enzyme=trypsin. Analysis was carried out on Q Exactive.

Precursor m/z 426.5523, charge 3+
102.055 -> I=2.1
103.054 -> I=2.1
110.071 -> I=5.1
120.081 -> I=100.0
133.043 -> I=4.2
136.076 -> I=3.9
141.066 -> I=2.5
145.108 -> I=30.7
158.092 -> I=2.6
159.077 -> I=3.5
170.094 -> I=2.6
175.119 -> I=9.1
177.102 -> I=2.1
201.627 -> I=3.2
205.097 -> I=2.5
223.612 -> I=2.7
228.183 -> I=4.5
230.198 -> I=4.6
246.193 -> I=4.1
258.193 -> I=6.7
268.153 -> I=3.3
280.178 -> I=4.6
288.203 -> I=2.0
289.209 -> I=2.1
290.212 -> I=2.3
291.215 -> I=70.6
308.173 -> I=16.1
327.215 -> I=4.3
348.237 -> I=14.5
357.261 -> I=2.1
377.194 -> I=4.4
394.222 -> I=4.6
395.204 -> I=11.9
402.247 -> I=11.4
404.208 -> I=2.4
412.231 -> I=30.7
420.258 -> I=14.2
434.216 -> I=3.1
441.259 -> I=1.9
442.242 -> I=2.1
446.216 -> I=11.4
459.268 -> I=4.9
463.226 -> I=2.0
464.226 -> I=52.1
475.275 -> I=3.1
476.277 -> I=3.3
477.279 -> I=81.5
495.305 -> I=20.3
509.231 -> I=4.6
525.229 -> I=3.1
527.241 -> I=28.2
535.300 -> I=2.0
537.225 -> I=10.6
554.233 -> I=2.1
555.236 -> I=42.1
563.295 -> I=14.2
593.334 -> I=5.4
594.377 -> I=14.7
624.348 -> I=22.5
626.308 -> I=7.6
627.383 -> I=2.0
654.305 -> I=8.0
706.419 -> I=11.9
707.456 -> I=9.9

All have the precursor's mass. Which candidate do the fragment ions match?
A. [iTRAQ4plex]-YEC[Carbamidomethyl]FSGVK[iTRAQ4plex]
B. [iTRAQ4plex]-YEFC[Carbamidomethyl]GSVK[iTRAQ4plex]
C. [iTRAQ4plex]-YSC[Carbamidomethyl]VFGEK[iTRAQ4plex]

C, [iTRAQ4plex]-YSC[Carbamidomethyl]VFGEK[iTRAQ4plex]. Count of matched b and y ions: 2 for A, 2 for B and 8 for C.

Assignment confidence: very strong
Peaks accounted for:
102.06: immonium E
120.08: immonium F
133.04: immonium C(cam)
136.08: immonium Y
145.11: tag ion
177.10: FG-CO internal
201.63: y2-H2O(2+)
205.10: FG internal
280.18: a1
291.22: y1
308.17: b1
377.19: b2-H2O
395.20: b2
402.25: y2-H2O
420.26: y2
459.27: y3-H2O
477.28: y3
527.24: a3
537.23: b3-H2O
555.24: b3
624.35: y4
626.31: a4
654.31: b4